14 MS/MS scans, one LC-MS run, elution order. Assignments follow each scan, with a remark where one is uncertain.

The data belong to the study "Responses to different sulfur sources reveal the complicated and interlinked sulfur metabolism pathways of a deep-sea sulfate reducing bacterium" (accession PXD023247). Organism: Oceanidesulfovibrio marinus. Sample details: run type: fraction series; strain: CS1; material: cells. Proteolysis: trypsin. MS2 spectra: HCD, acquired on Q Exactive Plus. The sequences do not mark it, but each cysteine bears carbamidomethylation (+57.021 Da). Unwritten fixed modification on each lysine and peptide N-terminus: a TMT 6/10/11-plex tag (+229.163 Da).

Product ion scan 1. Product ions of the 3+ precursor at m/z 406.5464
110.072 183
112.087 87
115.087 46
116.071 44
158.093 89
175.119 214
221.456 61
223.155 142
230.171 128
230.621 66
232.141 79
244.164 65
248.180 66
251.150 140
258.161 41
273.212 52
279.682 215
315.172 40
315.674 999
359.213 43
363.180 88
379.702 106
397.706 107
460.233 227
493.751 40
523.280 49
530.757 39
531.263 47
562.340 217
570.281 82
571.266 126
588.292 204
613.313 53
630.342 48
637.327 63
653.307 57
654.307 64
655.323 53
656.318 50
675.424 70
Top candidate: REDQPMGR [99%]
Labelled peaks:
175.119,y1+
232.141,y2+
363.180,y3+
460.233,y4+
230.621,y4++
588.292,y5+
258.161,b2++
630.342,b3+
315.674,b3++
379.702,b4++
493.751,b6++
158.093,y1-NH3+
571.266,y5-NH3+
613.313,b3-NH3+
112.087,imm. R-NH3
230.171,cleaved tag

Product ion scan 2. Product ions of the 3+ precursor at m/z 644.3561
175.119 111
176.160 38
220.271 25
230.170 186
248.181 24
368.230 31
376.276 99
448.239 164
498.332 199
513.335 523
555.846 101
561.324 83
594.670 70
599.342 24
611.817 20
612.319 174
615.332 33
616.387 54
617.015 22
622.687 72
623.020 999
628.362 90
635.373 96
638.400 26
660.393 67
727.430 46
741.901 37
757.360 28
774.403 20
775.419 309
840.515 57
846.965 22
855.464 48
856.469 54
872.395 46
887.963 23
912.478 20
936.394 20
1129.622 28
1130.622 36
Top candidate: M[Oxidation]QNSDDKPGVPLR [90%]
Labelled peaks:
175.119,y1+
638.400,y6+
498.332,y7++
555.846,y8++
936.394,b6+
368.230,y3-NH3+
872.395,b6-CH4SO+
623.020,parent-CH4SO+++
230.170,cleaved tag

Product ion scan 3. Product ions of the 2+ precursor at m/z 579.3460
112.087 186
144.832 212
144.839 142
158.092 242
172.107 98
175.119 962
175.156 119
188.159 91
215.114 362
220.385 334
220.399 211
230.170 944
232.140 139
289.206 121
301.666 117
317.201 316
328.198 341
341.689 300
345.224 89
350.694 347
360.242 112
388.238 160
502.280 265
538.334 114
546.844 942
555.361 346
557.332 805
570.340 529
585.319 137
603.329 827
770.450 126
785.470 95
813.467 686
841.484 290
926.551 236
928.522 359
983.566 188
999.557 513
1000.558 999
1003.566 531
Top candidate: SANTPLLGR [99%]
Labelled peaks:
175.119,y1+
232.140,y2+
345.224,y3+
555.361,y5+
770.450,y7+
841.484,y8+
317.201,b1+
388.238,b2+
502.280,b3+
603.329,b4+
813.467,b6+
926.551,b7+
983.566,b8+
158.092,y1-NH3+
215.114,y2-NH3+
328.198,y3-NH3+
538.334,y5-NH3+
585.319,b4-H2O+
289.206,a1+
360.242,a2+
785.470,a6+
570.340,parent-H2O++
112.087,imm. R-NH3
230.170,cleaved tag

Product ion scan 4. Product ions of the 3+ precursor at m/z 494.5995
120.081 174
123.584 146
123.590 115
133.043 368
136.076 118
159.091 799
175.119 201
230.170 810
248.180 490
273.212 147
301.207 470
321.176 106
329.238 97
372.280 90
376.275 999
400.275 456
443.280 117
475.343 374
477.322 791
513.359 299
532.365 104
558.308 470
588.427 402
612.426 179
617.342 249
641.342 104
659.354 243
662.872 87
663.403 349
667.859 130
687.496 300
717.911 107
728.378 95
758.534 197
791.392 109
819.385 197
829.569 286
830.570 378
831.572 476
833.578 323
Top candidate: VNDTCWTK [99%]
Labelled peaks:
376.275,y1+
477.322,y2+
663.403,y3+
329.238,b1+
443.280,b2+
558.308,b3+
659.354,b4+
819.385,b5+
641.342,b4-H2O+
791.392,a5+
133.043,imm. C(cam)
159.091,imm. W
230.170,cleaved tag

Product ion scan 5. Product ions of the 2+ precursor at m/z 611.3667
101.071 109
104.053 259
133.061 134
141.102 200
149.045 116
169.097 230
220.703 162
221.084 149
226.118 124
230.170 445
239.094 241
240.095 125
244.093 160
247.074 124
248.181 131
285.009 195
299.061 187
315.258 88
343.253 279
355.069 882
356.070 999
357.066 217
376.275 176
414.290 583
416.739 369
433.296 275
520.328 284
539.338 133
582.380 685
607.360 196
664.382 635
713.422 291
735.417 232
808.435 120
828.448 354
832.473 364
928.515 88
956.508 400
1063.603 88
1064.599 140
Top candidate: LAPGDYK [95%]
Labelled peaks:
376.275,y1+
539.338,y2+
808.435,y5+
343.253,b1+
414.290,b2+
828.448,b6-H2O+
315.258,a1+
230.170,cleaved tag

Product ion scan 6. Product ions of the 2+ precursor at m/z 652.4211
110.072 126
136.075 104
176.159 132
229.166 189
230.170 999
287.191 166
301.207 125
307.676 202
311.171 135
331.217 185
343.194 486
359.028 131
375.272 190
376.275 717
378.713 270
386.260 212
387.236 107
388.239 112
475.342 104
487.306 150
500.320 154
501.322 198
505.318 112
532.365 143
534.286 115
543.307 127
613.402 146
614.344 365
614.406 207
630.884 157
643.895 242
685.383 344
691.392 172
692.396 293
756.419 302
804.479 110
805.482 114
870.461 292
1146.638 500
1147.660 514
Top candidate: AVNLTVTK [55%]
Labelled peaks:
376.275,y1+
301.207,b1+
643.895,parent-NH3++
230.170,cleaved tag
Another precursor seems to contribute: GTLICGVK, 2+, precursor 653.40. Ions: b2+ 388.239, y2+ 475.342, b3+ 501.322, y3+ 532.365, b4+ 614.406, y4+ 692.396, y5+ 805.482

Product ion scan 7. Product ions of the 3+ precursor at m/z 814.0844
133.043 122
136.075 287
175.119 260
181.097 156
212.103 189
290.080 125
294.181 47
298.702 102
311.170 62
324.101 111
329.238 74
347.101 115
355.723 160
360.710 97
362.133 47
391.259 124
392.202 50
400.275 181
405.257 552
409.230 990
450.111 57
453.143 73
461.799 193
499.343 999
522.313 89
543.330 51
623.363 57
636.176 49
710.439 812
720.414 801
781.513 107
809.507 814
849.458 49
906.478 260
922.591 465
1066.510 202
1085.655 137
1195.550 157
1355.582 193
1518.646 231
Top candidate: VAVPNVIYCECGEPTLPHR [99%]
Labelled peaks:
175.119,y1+
409.230,y3+
522.313,y4+
623.363,y5+
720.414,y6+
360.710,y6++
849.458,y7+
906.478,y8+
1066.510,y9+
1195.550,y10+
1355.582,y11+
1518.646,y12+
329.238,b1+
400.275,b2+
499.343,b3+
710.439,b5+
809.507,b6+
922.591,b7+
1085.655,b8+
392.202,y3-NH3+
781.513,a6+
212.103,int(PN)
290.080,int(CE)
311.170,int(VPN)
324.101,int(YC)
347.101,int(ECG)
450.111,int(CEC)
453.143,int(YCE)
133.043,imm. C(cam)
136.075,imm. Y

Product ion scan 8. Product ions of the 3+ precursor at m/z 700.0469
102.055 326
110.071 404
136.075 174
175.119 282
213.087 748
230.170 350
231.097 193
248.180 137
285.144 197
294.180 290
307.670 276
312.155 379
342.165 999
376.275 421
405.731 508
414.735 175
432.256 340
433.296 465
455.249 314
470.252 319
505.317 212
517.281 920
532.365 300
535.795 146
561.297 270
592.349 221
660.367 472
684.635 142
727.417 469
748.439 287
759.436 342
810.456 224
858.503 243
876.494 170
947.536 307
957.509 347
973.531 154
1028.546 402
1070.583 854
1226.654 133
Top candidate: TGEPLTEAPDVVVEGSIR [99%]
Labelled peaks:
175.119,y1+
432.256,y4+
561.297,y5+
660.367,y6+
759.436,y7+
858.503,y8+
973.531,y9+
1070.583,y10+
535.795,y10++
517.281,b3+
727.417,b5+
957.509,b7+
1028.546,b8+
810.456,b6-H2O+
312.155,int(PDV)
102.055,imm. E
230.170,cleaved tag

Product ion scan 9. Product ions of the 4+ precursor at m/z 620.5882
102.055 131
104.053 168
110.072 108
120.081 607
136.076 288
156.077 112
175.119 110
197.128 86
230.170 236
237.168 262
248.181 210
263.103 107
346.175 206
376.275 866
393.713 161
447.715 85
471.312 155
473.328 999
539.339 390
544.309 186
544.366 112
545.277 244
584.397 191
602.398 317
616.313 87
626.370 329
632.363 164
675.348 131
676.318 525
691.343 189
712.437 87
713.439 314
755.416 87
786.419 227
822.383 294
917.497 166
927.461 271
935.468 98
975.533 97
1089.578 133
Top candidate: AIENECYVAISGSVGNIPK [60%]
Labelled peaks:
376.275,y1+
473.328,y2+
237.168,y2++
786.419,b5+
102.055,imm. E
136.076,imm. Y
230.170,cleaved tag

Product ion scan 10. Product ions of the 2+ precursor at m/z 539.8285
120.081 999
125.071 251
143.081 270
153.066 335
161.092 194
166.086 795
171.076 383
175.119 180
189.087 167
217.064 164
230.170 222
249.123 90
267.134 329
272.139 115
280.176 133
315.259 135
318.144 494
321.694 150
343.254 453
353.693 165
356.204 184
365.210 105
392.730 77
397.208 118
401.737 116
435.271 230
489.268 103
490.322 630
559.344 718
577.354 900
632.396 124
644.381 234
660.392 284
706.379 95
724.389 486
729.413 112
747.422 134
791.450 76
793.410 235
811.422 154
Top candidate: SIVDFLR [90%]
Labelled peaks:
175.119,y1+
435.271,y3+
644.381,b4+
791.450,b5+
120.081,imm. F
230.170,cleaved tag

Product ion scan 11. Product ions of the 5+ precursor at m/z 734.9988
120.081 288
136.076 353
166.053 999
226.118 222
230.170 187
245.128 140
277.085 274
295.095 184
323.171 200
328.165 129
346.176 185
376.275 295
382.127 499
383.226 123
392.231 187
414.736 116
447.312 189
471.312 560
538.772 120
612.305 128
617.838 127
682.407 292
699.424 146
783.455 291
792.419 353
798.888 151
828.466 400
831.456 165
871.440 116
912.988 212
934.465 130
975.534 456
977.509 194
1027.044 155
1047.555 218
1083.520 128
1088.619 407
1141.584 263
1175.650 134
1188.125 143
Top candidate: VAAPNTPAPFTPPQVEYYKPGAEDVVEAVR [90%]
Labelled peaks:
1141.584,y11+
831.456,y13++
912.988,y14++
977.509,y15++
1027.044,y16++
1188.125,y19++
792.419,y19+++
471.312,b3+
682.407,b5+
783.455,b6+
226.118,int(PGA)
323.171,int(PPQ)
328.165,int(PFT-H2O)
346.176,int(PFT)
120.081,imm. F
136.076,imm. Y
230.170,cleaved tag

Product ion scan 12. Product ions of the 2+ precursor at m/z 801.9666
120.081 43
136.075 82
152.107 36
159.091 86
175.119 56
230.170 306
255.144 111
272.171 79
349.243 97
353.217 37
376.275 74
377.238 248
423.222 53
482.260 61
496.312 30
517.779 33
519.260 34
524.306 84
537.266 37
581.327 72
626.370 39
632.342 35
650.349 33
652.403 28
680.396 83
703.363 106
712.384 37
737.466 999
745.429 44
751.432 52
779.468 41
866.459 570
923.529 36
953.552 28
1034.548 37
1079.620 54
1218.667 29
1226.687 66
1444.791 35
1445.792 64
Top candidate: FFGVADPALALPR [99%]
Labelled peaks:
175.119,y1+
272.171,y2+
737.466,y7+
923.529,y9+
1079.620,y11+
1226.687,y12+
377.238,b1+
524.306,b2+
581.327,b3+
680.396,b4+
751.432,b5+
866.459,b6+
1034.548,b8+
1218.667,b10+
255.144,y2-NH3+
349.243,a1+
496.312,a2+
652.403,a4+
353.217,int(PALA)
120.081,imm. F
230.170,cleaved tag

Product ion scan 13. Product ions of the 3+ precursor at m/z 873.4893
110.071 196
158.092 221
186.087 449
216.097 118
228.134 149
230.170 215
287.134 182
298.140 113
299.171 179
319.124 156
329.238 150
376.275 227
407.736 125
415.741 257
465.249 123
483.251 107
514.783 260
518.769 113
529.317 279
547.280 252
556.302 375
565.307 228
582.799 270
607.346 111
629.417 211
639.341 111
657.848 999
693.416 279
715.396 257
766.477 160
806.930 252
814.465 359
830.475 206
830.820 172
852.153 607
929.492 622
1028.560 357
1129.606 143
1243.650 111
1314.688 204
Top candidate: AFEGIM[Oxidation]AAGALDVLALHGIM[Oxidation]K [60%]
Labelled peaks:
376.275,y1+
693.416,y4+
830.475,y5+
415.741,y5++
629.417,y4-CH4SO+
766.477,y5-CH4SO+
852.153,parent-CH4SO+++
110.071,imm. H
230.170,cleaved tag

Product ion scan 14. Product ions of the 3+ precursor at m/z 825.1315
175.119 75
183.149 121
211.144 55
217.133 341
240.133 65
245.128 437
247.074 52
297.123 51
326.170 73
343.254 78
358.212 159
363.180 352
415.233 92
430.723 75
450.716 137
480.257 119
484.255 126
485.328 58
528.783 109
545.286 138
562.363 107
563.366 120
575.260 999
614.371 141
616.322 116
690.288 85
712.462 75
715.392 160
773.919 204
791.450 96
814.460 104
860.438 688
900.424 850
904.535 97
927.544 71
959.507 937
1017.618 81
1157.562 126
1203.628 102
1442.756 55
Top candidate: IFVSDILGETGNALVVAPLCR [90%]
Labelled peaks:
175.119,y1+
545.286,y4+
616.322,y5+
715.392,y6+
814.460,y7+
927.544,y8+
343.254,b1+
791.450,b5+
904.535,b6+
1017.618,b7+